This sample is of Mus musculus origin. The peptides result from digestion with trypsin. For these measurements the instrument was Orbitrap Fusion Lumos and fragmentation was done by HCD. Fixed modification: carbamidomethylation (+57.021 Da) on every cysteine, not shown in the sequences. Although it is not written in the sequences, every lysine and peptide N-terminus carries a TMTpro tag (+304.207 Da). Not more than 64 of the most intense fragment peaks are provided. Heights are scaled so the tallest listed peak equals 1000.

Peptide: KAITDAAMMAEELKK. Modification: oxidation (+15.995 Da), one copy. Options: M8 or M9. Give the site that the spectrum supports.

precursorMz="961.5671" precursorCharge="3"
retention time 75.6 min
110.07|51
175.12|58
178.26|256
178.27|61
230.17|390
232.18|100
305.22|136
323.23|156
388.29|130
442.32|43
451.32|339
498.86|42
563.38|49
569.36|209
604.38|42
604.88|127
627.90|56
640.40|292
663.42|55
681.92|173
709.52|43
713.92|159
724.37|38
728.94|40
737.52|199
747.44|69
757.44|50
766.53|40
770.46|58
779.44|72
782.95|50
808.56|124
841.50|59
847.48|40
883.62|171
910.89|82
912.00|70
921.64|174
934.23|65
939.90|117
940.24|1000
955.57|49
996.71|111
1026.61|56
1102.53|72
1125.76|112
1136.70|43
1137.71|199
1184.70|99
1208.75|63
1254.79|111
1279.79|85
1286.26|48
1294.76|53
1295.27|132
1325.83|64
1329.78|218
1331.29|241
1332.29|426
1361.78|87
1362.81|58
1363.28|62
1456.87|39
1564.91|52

Localized to M8: KAITDAAM[Oxidation]MAEELKK. A modification at M8 accounts for b8²⁺ at 713.92, y7²⁺ at 728.94 and y7 at 1456.87, whereas one at M9 does not.

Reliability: near certain, 98%
Marked peaks: y1 (451.32); y2 (883.62); y2²⁺ (442.32); y3 (996.71); y3²⁺ (498.86); y4 (1125.76); y4²⁺ (563.38); y5 (1254.79); y5²⁺ (627.90); y6 (1325.83); y6²⁺ (663.42); y7 (1456.87); y7²⁺ (728.94); b1 (737.52); b2 (808.56); b3 (921.64); b5 (1137.71); b5²⁺ (569.36); b6 (1208.75); b6²⁺ (604.88); b7 (1279.79); b7²⁺ (640.40); b8²⁺ (713.92); b9²⁺ (779.44); b10-CH4SO (1564.91); a1 (709.52); parent-CH4SO³⁺ (940.24); parent-H2O³⁺ (955.57); tag ion (305.22)